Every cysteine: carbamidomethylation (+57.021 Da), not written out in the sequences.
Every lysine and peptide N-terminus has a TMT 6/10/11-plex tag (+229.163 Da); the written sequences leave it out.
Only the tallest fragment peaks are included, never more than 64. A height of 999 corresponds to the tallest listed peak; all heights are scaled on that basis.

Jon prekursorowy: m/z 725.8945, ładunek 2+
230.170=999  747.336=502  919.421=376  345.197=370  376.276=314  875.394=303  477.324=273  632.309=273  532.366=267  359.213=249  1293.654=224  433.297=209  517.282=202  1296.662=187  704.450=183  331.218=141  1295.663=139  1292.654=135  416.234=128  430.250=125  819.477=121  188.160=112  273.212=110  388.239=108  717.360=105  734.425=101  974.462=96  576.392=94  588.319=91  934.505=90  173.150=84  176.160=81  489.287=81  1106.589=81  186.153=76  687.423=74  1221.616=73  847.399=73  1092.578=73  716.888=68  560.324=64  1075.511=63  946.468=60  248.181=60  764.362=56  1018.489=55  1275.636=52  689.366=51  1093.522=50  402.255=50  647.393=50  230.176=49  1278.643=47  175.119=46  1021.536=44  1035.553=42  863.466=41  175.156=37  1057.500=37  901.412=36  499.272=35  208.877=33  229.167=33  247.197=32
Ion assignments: y1 (376.276), y2 (433.297), y3 (532.366), y4 (647.393), y5 (734.425), y6 (863.466), y7 (934.505), y8 (1021.536), y9 (1092.578), b1 (359.213), b2 (430.250), b3 (517.282), b4 (588.319), b5 (717.360), b7 (919.421), b8 (1018.489), b9 (1075.511), b3-H2O (499.272), b7-H2O (901.412), b9-H2O (1057.500), a1 (331.218), a2 (402.255), a3 (489.287), a4 (560.324), a5 (689.366), parent-H2O++ (716.888), intact tag (230.170)
Candidate sequences:
1. EASAESDVGK: 99%
PTMs: only the fixed ones
Chemical formula: C55[13C]8H105N13[15N]2O23
Calculated mass: 1449.7717 Da
Precursor mass error: +1.9 ppm
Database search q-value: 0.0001
From protein: Protein ITPRID2 (ITPRID2, P28290)
Taxon: Homo sapiens
Precursor neutral mass: 1449.774 Da
Stretches of unproven order: none

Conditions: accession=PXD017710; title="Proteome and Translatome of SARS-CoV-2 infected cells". The analysed material came from Homo sapiens. Conditions of this sample: run type: fraction series; material: cells; fraction: 1. Proteins were subjected to digestion with trypsin. Run on Q Exactive HF, fragmented with HCD.